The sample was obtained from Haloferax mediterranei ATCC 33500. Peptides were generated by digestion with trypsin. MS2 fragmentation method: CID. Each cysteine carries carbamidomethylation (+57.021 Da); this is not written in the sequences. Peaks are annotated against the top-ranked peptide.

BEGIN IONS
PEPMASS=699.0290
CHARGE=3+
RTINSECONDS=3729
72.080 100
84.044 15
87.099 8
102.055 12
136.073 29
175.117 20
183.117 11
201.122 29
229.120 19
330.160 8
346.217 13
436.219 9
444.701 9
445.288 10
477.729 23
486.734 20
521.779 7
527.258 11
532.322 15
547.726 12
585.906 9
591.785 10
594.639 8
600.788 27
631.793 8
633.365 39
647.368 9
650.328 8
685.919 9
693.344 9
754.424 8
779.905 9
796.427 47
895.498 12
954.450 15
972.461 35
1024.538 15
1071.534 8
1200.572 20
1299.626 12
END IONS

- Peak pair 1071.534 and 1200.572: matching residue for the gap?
  The spacing comes out at 129.038. That corresponds to glutamate (E), residue mass 129.043.

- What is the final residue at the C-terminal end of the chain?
  Arginine, symbol R.

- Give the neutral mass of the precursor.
  Take the m/z, subtract 1.00728, multiply what remains by 3, and you get 2094.065 Da.

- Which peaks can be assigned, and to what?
  Imm-V = 72.080, Imm-E-H2O = 84.044, Imm-E = 102.055, Imm-Y = 136.073, y1 = 175.117, a2 = 201.122, b2 = 229.120, y2 = 346.217, b7^2 = 436.219, y3 = 445.288, b8-H2O^2 = 477.729, b8^2 = 486.734, b9-H2O^2 = 527.258, y4 = 532.322, b10-H2O^2 = 591.785, b10^2 = 600.788, y5 = 633.365, b11^2 = 650.328, parent-NH3^3 = 693.344, y6 = 796.427, y7 = 895.498, b8-H2O = 954.450, b8 = 972.461, y8 = 1024.538, b9 = 1071.534, b10 = 1200.572, b11 = 1299.626

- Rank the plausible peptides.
  VERIDEETVEVYTSVK(+43.01)R
Conf.: probable, 90%

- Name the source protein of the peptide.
  Nitrous-oxide reductase (nosZ, I3R9L6), residues 567 to 583.